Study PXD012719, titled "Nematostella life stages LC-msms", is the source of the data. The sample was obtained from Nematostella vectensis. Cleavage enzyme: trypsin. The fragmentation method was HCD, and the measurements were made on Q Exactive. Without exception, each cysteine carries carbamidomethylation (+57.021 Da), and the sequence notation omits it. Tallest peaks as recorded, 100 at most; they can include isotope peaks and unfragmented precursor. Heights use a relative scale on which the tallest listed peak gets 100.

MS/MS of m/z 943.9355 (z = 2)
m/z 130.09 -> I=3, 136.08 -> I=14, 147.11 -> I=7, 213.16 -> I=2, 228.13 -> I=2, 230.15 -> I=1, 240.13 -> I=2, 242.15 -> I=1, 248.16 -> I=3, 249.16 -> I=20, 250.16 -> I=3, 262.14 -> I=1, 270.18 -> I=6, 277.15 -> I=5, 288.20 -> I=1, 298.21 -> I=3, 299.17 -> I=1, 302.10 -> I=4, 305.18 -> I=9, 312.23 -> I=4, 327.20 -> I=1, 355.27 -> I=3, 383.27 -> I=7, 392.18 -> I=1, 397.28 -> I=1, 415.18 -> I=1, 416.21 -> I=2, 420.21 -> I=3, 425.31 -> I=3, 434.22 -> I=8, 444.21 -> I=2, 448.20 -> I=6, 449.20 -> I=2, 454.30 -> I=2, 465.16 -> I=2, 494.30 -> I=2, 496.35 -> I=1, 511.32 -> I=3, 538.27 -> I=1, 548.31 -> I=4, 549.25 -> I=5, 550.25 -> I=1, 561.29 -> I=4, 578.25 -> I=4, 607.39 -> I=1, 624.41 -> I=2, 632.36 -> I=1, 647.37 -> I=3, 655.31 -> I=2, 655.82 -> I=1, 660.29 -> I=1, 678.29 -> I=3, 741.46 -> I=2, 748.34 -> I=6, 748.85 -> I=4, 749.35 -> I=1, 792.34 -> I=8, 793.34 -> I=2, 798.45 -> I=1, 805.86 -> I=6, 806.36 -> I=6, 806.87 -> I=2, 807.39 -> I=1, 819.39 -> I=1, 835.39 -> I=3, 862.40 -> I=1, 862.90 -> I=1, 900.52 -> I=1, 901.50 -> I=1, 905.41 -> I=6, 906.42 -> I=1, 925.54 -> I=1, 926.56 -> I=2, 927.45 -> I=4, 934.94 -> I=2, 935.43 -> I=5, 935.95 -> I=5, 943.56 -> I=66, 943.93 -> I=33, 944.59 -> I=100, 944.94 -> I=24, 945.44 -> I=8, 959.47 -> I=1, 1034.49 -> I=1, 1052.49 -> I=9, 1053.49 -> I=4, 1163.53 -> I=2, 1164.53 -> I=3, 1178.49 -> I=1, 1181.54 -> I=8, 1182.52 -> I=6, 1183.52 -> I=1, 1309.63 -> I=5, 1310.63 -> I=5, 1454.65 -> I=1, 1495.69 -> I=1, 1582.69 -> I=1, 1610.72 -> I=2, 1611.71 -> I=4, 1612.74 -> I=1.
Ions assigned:
ion	m/z
y1 +K	147.11
y2 +T	248.16
y3 +G	305.18
y4 +E	434.22
y5 +D	549.25
y6 +E	678.29
y7 +N	792.34
y8 +L	905.41
y9 +F	1052.49
y10 +E	1181.54
y11 +K	1309.63
y11²⁺	655.31
y13 +GE	1495.69
y13²⁺	748.34
y14 +D	1610.72
y14²⁺	805.86
y15²⁺ +I	862.40
b2 +YI	277.15
b3 +D	392.18
b5 +GE	578.25
b7 +KE	835.39
b13	1582.69
y1-NH3	130.09
y2-H2O	230.15
y4-H2O	416.21
y6-H2O	660.29
y8-H2O²⁺	444.21
y9-H2O	1034.49
y10-H2O	1163.53
a2	249.16
a5	550.25
a7	807.39
parent-H2O²⁺	934.94
parent-NH3²⁺	935.43
parent²⁺	943.93
internal-LN	228.13
internal-DGE	302.10
internal-IDGE	415.18
imm(Y)	136.08
a2 13C	250.16
y11²⁺ 13C	655.82
y13²⁺ 13C	748.85
y13²⁺ 13C2	749.35
y7 13C	793.34
y14²⁺ 13C	806.36
y14²⁺ 13C2	806.87
y15²⁺ 13C	862.90
y8 13C	906.42
y9 13C	1053.49
y11 13C	1310.63
Peptide: YIDGEKEFLNEDEGTK
Assignment confidence: 99%
Modified residues: none; Calculated monoisotopic mass: 1885.8582 Da; Error: -0.9 ppm; Intensity explained: 43%; Protein: Bifunctional lysine-specific demethylase and histidyl-hydroxylase (NEMVEDRAFT_v1g230798, A7SRW5); Protein positions: 109-124; Species: Nematostella vectensis; Residues the ladder does not order: G4-E5